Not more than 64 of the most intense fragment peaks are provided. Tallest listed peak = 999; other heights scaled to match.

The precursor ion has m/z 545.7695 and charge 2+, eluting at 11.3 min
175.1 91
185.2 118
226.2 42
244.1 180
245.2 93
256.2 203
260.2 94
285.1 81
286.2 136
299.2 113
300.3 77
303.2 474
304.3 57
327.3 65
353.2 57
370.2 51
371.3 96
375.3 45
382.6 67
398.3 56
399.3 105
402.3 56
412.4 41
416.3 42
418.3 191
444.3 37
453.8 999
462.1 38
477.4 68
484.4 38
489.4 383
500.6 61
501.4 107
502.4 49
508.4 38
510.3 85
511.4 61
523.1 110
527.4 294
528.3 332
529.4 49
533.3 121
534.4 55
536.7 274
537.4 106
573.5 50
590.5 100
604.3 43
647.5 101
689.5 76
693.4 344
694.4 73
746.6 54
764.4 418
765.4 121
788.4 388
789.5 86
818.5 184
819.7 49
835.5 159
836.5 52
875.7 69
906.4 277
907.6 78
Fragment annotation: 175.1 [y1]; 185.2 [b2]; 256.2 [b3]; 286.2 [y2-NH3]; 299.2 [a4]; 303.2 [y2]; 327.3 [b4]; 398.3 [b5]; 418.3 [y3]; 453.8 [y8²⁺]; 489.4 [y9²⁺]; 533.3 [y4]; 534.4 [y4 13C]; 536.7 [precursor-H2O²⁺]; 693.4 [y5]; 694.4 [y5 13C]; 764.4 [y6]; 765.4 [y6 13C]; 788.4 [b8]; 789.5 [b8 13C]; 835.5 [y7]; 836.5 [y7 13C]; 906.4 [y8]; 907.6 [y8 13C]
Top candidate: IAAAAC(cam)DDKR
Assignment confidence: very strong
Modified residues: carbamidomethylation on C6
Elemental formula: C43H75N15O16S
Monoisotopic mass: 1089.5237 Da
Precursor error: +0.7 ppm
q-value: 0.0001
From protein: Ribosomal silencing factor RsfS (rsfS, P54457)
Residues: 9-18
Species: Bacillus subtilis

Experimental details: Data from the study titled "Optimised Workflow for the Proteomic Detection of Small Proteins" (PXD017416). The sample was taken from Bacillus subtilis subsp. subtilis str. 168. Experimental condition: strain: 168 trp+; material: cells; extract: trypsin digest; method: LTQ Orbitrap Elite, CID. The sample was digested using trypsin. Fragmented by CID. Fragment tolerance: 0.5 m/z.